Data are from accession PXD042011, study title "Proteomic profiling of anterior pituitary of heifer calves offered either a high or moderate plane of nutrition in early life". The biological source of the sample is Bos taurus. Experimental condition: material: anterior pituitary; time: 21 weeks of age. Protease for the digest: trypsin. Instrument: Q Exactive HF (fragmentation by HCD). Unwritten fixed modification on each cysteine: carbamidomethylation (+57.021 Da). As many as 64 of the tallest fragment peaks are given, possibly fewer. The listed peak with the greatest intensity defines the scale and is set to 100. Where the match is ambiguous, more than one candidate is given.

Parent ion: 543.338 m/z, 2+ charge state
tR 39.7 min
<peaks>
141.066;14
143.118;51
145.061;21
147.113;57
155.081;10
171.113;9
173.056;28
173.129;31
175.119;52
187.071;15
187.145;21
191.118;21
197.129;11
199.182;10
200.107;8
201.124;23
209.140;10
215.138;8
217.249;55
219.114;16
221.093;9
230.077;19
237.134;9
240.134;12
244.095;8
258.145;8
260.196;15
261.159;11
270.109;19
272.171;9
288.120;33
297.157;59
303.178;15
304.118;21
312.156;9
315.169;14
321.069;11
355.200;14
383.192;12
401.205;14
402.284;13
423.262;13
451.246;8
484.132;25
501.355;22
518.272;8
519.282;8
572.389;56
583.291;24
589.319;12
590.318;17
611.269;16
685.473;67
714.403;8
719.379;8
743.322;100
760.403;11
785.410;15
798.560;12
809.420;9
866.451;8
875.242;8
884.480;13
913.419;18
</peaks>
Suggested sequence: ADTLLAVVKR - 99%
Modifications: none
Share of listed intensity explained: 24%
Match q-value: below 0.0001
Peak labels: 685.473 (y6), 572.389 (y5), 175.119 (y1), 288.120 (b3), 501.355 (y4), 270.109 (b3-H2O), 187.071 (b2), 401.205 (b4), 402.284 (y3), 798.560 (y7), 383.192 (b4-H2O)